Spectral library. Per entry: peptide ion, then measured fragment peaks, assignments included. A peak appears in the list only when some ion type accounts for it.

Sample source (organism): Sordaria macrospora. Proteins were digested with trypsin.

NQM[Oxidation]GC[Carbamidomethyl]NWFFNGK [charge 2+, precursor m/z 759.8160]
120.081 28 immonium F
129.102 23 y1-H2O
130.086 10 y1-NH3
147.113 22 y1
186.124 9 y2-H2O
204.134 68 y2
226.082 45 b2-NH3
243.109 72 b2
301.152 28 y3-NH3
318.177 84 y3
326.145 17 b3-CH4SO
390.144 16 b3
448.218 32 y4-NH3
465.245 97 y4
595.285 14 y5-NH3
612.313 100 y5
798.396 41 y6
912.438 39 y7
1072.472 22 y8
1112.461 12 y9-NH3
1129.488 98 y9
1212.525 43 y10-CH4SO
1276.527 42 y10
Match confidence: 0.99

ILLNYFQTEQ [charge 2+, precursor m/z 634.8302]
101.070 9 immonium Q
102.055 15 immonium E
120.081 10 immonium F
129.066 2 y1-H2O
130.050 53 y1-NH3
136.076 4 immonium Y
147.076 100 y1
199.181 32 a2
213.087 3 int. TE-H2O
227.175 31 b2
228.135 8 int. LN
231.098 9 int. TE
250.119 2 int. NY-CO
258.108 25 y2-H2O
278.113 7 int. NY
340.259 3 b3
341.219 7 int. LLN
359.161 8 y3-H2O
377.169 8 y3
391.196 18 int. LNY
425.182 10 int. NYF
439.194 3 int. YFQ
454.303 3 b4
487.212 3 y4-H2O
504.280 10 int. LLNY
505.220 3 y4
538.261 7 int. LNYF
617.356 9 b5
764.427 3 b6
Match confidence: 0.99